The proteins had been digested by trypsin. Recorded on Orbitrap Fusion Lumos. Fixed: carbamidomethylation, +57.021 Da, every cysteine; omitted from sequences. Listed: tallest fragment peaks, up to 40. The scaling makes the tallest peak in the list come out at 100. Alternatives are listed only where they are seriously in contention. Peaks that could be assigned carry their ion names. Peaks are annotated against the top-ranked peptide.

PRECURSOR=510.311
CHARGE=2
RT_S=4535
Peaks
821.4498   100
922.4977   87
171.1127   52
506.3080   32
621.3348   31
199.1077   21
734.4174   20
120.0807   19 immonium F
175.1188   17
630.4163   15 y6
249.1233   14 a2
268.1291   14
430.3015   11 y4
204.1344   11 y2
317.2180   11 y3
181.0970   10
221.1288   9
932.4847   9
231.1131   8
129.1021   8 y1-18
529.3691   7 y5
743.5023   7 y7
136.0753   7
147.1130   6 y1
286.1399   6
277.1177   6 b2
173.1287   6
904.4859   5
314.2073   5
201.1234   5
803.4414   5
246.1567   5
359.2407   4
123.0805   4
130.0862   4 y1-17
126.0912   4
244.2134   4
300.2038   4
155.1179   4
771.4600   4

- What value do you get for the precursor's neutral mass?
  Taking the proton mass 1.00728 off the m/z and then multiplying by 2 gives 1018.607 Da.

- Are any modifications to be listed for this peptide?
  No modification to report.

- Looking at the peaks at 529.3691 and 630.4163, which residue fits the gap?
  A gap of 101.0472 fits threonine (T), residue mass 101.0477.

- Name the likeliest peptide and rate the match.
  EFITVLLGK [0.99]

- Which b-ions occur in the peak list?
  b2.

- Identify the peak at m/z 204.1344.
  For m/z 204.1344, the assignment is y2: the last 2 residues (GK), charge 1+.

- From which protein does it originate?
  Spatacsin C-terminal domain-containing protein (EHI_074150, C4M304), residues 54 to 62.

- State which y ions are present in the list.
  y1, y2, y3, y4, y5, y6 and y7.